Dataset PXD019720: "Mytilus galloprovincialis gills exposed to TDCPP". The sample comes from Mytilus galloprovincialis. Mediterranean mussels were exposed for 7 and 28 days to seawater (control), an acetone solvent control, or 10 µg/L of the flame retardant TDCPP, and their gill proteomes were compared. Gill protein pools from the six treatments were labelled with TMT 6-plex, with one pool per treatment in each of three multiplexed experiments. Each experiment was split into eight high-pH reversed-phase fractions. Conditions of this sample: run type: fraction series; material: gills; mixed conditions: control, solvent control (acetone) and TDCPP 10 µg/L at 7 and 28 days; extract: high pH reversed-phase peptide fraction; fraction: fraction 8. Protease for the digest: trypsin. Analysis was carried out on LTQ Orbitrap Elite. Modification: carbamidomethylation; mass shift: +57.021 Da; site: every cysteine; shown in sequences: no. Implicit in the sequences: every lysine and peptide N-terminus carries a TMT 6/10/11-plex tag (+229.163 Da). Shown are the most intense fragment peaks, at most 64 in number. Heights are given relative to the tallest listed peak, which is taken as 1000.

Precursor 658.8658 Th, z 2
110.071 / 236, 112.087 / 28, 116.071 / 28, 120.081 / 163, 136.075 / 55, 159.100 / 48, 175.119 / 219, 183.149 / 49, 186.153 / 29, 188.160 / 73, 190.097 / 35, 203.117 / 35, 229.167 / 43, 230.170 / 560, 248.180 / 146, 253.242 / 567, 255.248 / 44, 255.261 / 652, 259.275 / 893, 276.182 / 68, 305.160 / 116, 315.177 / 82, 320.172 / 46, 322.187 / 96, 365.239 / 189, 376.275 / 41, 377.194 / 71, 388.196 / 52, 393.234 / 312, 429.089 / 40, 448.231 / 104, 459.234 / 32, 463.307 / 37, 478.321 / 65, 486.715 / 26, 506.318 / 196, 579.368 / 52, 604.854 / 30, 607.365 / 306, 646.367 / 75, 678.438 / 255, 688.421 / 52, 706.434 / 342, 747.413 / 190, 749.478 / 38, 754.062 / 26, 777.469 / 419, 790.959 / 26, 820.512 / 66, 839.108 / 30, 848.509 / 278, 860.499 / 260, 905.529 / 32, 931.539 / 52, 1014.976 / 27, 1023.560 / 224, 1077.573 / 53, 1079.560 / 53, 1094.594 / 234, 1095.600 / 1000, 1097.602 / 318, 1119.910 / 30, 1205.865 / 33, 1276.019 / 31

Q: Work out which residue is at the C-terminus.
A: Residue: arginine (R).

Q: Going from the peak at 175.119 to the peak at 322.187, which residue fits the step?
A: The interval measures 147.068 and matches phenylalanine (F), residue mass 147.068.

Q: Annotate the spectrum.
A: R-NH3 immonium (112.087) | F immonium (120.081) | Y immonium (136.075) | y1 (175.119) | cleaved tag (230.170) | y2-NH3 (305.160) | y2 (322.187) | a1 (365.239) | b1 (393.234) | a2 (478.321) | b2 (506.318) | a3 (579.368) | b3 (607.365) | y6-CH4SO (646.367) | a4 (678.438) | b4-H2O (688.421) | b4 (706.434) | y7-CH4SO (747.413) | a5 (749.478) | b5 (777.469) | a6 (820.512) | b6 (848.509) | y8-CH4SO (860.499)

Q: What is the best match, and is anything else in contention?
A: YLTVAAM[Oxidation]FR, 0.99

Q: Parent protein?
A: Tubulin beta chain (MGAL_10B065237, A0A8B6EYF6), residues 310 to 318; the same sequence is also encoded elsewhere (other genes: 2).

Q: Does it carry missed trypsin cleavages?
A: The peptide contains none.